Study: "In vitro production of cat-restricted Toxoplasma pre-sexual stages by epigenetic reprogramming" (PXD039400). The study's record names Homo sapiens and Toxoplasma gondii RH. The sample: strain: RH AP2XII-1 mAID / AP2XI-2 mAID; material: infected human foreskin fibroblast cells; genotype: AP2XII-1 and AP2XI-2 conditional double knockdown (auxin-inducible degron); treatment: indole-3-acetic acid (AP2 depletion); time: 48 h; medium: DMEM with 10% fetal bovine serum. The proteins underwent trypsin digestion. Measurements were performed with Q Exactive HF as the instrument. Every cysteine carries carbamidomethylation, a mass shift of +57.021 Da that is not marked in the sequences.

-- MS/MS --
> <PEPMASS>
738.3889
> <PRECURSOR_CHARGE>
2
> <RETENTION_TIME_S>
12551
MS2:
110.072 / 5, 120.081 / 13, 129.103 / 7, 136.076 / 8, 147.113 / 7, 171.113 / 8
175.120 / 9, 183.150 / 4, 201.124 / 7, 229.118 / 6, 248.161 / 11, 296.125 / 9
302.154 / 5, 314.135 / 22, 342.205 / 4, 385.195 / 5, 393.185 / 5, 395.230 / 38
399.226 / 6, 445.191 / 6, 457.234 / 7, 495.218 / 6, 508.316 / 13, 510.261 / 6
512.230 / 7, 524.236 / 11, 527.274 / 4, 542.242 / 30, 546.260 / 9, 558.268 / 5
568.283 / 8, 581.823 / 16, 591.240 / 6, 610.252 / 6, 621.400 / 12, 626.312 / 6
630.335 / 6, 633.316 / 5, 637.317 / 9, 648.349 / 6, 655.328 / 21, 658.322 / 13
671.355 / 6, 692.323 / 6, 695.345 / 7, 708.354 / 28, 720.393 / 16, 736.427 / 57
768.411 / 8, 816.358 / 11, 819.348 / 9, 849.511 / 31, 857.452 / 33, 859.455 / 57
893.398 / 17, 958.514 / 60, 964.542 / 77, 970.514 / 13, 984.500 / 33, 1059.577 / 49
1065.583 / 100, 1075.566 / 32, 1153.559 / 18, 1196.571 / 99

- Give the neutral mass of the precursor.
  1474.763 Da; that is (m/z − 1.00728) times 2.

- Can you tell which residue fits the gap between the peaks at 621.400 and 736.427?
  Gap: 115.027 | Match: aspartate (D) | Residue mass: 115.027

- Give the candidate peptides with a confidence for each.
  [Gln->pyro-Glu]-QTTPTDIDLIFTK
Probability correct: 0.99

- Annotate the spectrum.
  y9	1065.583
y8	964.542
y6	736.427
y3	395.230
y7	849.511
b3	314.135
internal-PTDIDL	655.328
y10^2	581.823
immonium F	120.081
y4	508.316
y5	621.400
y2	248.161
b3-H2O	296.125
y1-H2O	129.103
internal-DIDL	457.234
y1	147.113
internal-IDL	342.205

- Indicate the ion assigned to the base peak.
  The peak at m/z 1065.583 belongs to y9, i.e. the last 9 residues (TDIDLIFTK), charge 1+.

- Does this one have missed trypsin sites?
  None present.

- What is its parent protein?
  p25-alpha domain-containing protein (BN1205_025580, B9PHK3, Toxoplasma gondii), residues 35 to 47.